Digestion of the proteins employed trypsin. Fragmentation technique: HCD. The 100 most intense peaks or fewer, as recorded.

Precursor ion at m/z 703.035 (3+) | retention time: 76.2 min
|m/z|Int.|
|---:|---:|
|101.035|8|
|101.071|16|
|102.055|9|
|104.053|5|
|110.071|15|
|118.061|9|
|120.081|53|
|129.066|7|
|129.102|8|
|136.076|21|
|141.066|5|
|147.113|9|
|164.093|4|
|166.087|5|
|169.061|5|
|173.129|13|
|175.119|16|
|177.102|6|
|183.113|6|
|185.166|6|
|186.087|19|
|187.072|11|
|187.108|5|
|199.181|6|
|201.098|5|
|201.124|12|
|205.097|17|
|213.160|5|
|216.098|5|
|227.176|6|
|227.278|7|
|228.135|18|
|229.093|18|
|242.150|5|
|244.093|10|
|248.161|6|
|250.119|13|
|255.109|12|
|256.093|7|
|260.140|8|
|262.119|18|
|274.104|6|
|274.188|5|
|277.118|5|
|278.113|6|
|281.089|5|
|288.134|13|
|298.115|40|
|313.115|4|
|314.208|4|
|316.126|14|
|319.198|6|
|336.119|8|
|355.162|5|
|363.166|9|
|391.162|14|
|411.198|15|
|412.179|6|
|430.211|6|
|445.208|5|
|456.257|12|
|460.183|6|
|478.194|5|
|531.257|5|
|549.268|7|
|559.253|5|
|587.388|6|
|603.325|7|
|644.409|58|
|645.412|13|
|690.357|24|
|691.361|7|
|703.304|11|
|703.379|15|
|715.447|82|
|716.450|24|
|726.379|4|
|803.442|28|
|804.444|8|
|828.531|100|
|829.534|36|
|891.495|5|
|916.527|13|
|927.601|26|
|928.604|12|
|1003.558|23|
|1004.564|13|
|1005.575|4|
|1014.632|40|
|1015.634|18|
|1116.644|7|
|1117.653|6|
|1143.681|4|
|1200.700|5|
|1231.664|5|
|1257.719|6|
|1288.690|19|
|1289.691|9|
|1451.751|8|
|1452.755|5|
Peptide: (carb)-GQSLLNYGDLSILSFHATK (prob. 80%)
Measured neutral mass: 2106.083 Da
Assigned peaks: {"101.035": "b1", "101.071": "immonium Q", "110.071": "immonium H", "120.081": "immonium F", "129.102": "y1-H2O", "136.076": "immonium Y", "147.113": "y1", "201.098": "a2", "229.093": "b2", "248.161": "y2", "298.115": "b3-H2O", "314.208": "int SLL", "316.126": "b3", "319.198": "y3", "336.119": "int YGD", "411.198": "b4-H2O", "412.179": "b4-NH3", "456.257": "y4", "603.325": "y5", "690.357": "y6", "691.361": "y6 13C", "726.379": "y13^2", "803.442": "y7", "804.444": "y7 13C", "916.527": "y8", "1003.558": "y9", "1004.564": "y9 13C", "1005.575": "y9 13C2", "1116.644": "y10", "1117.653": "y10 13C", "1231.664": "y11", "1288.690": "y12", "1289.691": "y12 13C", "1451.751": "y13", "1452.755": "y13 13C"}